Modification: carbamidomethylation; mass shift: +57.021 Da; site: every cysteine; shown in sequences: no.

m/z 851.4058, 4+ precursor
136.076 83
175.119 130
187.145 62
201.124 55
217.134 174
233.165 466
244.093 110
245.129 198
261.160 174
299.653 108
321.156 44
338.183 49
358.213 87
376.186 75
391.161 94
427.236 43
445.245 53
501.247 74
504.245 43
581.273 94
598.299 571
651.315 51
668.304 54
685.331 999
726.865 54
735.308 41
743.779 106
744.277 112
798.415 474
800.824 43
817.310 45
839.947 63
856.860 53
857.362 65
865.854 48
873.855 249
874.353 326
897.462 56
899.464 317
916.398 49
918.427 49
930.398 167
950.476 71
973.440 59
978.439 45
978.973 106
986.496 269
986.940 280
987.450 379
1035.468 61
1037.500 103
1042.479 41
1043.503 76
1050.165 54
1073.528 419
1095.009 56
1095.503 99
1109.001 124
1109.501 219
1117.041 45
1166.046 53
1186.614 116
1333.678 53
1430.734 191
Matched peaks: y1 175.12 | y2 338.18 | y3 501.25 | y4 598.30 | y4 2+ 299.65 | y5 685.33 | y6 798.42 | y7 899.46 | y8 986.50 | y9 1073.53 | y10 1186.61 | y11 1333.68 | y12 1430.73 | b2 261.16 | b3 376.19 | b4 504.25 | b5 651.32 | y2-NH3 321.16 | y4-NH3 581.27 | y5-NH3 668.30 | a2 233.17 | internal-LS 201.12 | internal-PF-CO 217.13 | internal-DQ 244.09 | internal-PF 245.13 | internal-LPF 358.21 | internal-FDQ 391.16 | internal-PFLS 445.25 | immonium Y 136.08
Top hit: LFDQFFGEGLFEYDLLPFLSSTISPYYR, carrying a potassium ion in place of a proton (+37.956 Da) at an undetermined site
Posterior probability: 0.90
Also possible: none
Protein: Alpha-crystallin A chain (CRYAA, P02489); Protein positions: 22-49; Observed mass: 3401.594 Da

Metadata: The specimen is from Homo sapiens. The peptides result from digestion with trypsin. Setup: Q Exactive, HCD.